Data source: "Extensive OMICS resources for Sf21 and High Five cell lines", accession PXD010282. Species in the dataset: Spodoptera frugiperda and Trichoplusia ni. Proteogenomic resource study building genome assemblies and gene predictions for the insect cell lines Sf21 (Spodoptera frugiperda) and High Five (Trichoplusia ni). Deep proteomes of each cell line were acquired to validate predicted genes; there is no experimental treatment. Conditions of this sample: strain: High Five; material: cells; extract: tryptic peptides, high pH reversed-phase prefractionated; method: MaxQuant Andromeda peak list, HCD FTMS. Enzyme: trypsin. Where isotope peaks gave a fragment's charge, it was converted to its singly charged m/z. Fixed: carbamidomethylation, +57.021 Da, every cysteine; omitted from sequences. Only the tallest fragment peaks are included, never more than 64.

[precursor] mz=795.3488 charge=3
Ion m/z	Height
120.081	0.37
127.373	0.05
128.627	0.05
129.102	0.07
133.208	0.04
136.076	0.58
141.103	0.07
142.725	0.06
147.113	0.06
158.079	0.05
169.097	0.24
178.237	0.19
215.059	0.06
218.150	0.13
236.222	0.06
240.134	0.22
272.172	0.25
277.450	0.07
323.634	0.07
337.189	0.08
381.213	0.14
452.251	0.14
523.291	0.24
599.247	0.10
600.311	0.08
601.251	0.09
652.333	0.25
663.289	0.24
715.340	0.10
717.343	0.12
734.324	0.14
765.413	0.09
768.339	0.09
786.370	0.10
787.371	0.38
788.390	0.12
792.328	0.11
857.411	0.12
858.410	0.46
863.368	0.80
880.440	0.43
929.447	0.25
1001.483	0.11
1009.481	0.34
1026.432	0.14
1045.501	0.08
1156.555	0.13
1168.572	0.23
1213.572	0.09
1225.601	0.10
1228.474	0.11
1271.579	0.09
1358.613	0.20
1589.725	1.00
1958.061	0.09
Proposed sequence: APEHGGNAEYSN[Deamidated]FEDLEAAYAK
Est. probability: 0.99
Mods: deamidation on N12 | Molecular formula: C104H146N26O39 | Theoretical neutral mass: 2383.0240 Da | Matched intensity: 50% | Bonds covered: 16 of 21 | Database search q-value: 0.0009 | Source protein: Tyrosine--tRNA ligase (LOC113503429, A0A7E5WK95) | Location: 280-301 | Organism: Trichoplusia ni | Residues whose order the peaks leave open: A1-P2, E3-N7
Explained peaks: {"immonium F": 120.08, "y1-H2O": 129.10, "immonium Y": 136.08, "a2": 141.10, "y1": 147.11, "b2": 169.10, "y2": 218.15, "b7-NH3++": 323.63, "y3": 381.21, "y4": 452.25, "y5": 523.29, "y6": 652.33, "b7": 663.29, "b8": 734.32, "y7": 765.41, "b9": 863.37, "y8": 880.44, "y9": 1009.48, "b10": 1026.43, "y10": 1156.56, "b12": 1228.47, "y11": 1271.58, "y12": 1358.61}